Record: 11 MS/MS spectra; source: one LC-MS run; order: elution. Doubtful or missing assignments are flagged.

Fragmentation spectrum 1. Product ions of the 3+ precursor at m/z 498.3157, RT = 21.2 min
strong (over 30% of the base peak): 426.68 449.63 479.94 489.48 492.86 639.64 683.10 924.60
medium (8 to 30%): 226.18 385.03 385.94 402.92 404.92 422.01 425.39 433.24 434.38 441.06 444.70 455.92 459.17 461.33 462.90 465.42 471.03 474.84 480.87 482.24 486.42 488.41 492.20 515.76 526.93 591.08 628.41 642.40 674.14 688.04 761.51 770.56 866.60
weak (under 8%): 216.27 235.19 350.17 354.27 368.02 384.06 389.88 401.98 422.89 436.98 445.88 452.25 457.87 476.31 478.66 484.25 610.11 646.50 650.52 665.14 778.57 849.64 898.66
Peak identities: nothing assigned
Best match: unknown

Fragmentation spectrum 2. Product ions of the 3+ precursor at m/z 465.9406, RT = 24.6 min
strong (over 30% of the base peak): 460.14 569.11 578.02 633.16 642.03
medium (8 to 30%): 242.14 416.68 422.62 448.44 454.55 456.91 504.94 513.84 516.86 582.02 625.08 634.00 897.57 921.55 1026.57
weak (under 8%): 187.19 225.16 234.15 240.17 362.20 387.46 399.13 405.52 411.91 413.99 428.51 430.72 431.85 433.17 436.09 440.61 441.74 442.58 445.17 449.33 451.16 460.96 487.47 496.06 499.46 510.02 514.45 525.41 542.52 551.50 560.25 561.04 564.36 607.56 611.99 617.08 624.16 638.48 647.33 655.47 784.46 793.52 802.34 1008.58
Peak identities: nothing assigned
Best match: no confident match

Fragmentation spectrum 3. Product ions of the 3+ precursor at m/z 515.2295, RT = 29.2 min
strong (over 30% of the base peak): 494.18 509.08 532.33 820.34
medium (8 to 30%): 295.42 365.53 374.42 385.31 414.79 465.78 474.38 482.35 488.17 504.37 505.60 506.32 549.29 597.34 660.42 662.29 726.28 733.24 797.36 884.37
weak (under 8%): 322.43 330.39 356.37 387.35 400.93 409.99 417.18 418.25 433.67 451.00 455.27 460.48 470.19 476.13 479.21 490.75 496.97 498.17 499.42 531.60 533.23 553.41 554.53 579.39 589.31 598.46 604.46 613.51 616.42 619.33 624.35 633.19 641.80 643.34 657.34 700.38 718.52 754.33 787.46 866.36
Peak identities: nothing assigned
Best match: no peptide assigned

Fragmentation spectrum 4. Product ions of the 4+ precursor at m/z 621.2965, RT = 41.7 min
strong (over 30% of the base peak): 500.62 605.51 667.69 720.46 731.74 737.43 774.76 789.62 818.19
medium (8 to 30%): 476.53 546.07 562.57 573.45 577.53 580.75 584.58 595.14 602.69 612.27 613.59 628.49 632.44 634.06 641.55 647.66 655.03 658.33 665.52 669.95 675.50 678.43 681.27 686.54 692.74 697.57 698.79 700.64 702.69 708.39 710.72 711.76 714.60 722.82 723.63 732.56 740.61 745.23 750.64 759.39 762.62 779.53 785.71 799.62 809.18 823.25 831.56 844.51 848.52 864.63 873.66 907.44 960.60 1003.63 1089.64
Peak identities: nothing assigned
Best match: no reliable match

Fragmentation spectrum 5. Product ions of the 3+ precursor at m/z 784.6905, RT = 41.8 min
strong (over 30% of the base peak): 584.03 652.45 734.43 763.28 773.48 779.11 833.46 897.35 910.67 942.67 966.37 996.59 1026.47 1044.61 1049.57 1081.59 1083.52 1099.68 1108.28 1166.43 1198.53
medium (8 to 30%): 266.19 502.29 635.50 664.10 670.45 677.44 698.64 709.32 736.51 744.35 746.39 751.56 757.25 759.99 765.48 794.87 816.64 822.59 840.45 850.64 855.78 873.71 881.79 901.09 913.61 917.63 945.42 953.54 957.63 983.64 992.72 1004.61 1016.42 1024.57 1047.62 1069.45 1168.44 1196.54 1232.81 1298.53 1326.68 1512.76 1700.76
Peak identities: nothing assigned
Best match: unknown

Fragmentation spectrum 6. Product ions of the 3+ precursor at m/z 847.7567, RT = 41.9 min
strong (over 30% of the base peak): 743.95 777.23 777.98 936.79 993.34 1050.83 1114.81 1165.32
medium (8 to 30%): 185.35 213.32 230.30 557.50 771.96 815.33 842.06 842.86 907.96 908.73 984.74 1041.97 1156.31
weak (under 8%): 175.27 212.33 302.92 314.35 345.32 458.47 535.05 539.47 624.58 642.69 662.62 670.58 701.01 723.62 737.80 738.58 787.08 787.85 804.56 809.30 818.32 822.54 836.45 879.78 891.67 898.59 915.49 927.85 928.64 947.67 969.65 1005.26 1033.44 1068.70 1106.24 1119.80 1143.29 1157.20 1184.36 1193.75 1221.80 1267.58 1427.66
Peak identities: nothing assigned
Best match: unidentified

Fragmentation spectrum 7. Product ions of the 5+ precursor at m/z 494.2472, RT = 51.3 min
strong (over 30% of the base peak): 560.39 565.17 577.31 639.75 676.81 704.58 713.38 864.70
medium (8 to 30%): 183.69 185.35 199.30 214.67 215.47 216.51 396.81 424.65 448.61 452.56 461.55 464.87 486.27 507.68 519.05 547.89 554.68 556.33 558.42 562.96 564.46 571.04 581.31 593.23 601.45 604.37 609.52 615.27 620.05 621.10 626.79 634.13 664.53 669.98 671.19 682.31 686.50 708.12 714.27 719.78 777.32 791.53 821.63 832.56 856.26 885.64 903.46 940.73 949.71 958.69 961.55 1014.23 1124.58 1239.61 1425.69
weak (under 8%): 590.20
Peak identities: nothing assigned
Best match: unknown

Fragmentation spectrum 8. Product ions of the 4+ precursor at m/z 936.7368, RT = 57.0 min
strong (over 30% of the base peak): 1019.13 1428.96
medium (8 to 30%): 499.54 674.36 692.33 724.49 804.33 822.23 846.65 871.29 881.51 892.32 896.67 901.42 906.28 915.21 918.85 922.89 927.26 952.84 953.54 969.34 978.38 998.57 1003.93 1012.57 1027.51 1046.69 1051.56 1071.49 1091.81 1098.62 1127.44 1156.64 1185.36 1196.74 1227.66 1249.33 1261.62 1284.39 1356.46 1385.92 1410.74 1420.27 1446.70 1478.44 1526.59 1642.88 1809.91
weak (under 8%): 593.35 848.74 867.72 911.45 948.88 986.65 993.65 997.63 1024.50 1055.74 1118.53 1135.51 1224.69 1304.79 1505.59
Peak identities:
y(10)	1261.62
y(12)	1446.70
y(14)	1642.88
y(14) 2+	822.23
y(16) 2+	906.28
y(18) 2+	978.38
y(20) 2+	1091.81
y(22) 3+	804.33
y(23) 2+	1249.33
y(28) 2+	1428.96
y(29) 2+	1478.44
y(30) 2+	1526.59
b(6)	593.35
b(7)	692.33
y(22)-H2O 2+	1196.74
b(7)-H2O	674.36
b(12)-H2O	1071.49
y(19) 2+ or y(8)-H2O	1027.51
b(23) 2+ or y(31) 3+	1051.56
Best match: GTSFEAVPVSGGSASVEKVSGPAPVGQSEWLEQKLTK
Probability: 90%
PTMs: none | Intensity explained: 35% | Source protein: Electron transfer flavoprotein subunit alpha (ETFA, A0ABM5EZ01)

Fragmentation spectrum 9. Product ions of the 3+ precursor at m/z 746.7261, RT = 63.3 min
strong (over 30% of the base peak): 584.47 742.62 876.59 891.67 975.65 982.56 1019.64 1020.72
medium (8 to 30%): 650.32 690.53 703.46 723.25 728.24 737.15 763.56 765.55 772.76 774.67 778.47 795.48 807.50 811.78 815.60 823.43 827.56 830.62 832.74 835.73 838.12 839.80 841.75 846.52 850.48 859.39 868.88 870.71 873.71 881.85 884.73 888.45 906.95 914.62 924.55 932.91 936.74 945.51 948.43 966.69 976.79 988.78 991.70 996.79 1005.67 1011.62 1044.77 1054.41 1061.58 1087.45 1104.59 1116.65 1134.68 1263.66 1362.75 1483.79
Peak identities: nothing assigned
Best match: no confident match

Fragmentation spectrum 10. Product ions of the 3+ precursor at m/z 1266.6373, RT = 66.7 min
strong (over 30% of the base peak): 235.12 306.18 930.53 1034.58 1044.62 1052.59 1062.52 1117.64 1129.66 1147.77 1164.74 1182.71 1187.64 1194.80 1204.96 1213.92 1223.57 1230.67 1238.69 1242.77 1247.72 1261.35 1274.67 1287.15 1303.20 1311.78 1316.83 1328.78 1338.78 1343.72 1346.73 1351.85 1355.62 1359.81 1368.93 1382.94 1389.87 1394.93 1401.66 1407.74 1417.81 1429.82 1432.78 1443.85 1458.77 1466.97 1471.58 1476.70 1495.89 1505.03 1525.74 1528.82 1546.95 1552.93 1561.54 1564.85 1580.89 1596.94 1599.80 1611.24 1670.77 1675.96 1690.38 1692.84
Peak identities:
y(10)	1062.52
y(13)	1389.87
y(21) 2+	1117.64
y(26) 2+	1382.94
y(29) 2+	1525.74
y(32) 2+	1690.38
b(2)	235.12
b(3)	306.18
b(10)	1034.58
b(11)	1147.77
b(13)	1346.73
b(14)	1417.81
b(15)	1564.85
b(16)	1692.84
b(20) 2+	1052.59
b(26) 2+	1368.93
b(27) 2+	1432.78
b(28) 2+	1476.70
b(29) 2+	1505.03
b(30) 2+	1561.54
b(31) 2+	1611.24
b(13)-H2O	1328.78
Best match: YAALSDQGLDIKAAFQPEANPAHLTLQSGLVESDDL
Probability: 99%
PTMs: none | Intensity explained: 39% | Source protein: Palladin isoform X1 (PALLD, A0A6J0UMC5)

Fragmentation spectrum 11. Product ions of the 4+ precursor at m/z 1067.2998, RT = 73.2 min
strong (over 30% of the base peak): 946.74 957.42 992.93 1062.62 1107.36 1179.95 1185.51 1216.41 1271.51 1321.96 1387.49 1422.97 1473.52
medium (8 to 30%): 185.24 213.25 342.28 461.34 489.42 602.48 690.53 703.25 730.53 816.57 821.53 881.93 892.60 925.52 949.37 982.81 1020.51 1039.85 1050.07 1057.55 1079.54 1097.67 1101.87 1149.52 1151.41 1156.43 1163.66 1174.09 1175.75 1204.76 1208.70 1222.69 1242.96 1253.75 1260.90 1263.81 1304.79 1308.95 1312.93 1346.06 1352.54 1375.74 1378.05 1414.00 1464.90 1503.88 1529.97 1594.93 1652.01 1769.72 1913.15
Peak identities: nothing assigned
Best match: unassigned

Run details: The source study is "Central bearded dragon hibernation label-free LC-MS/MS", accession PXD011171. The sample was prepared from Pogona vitticeps. Protease for the digest: trypsin. Analysis was carried out on Orbitrap Fusion Lumos. Fragment m/z values are accurate only to about 0.5.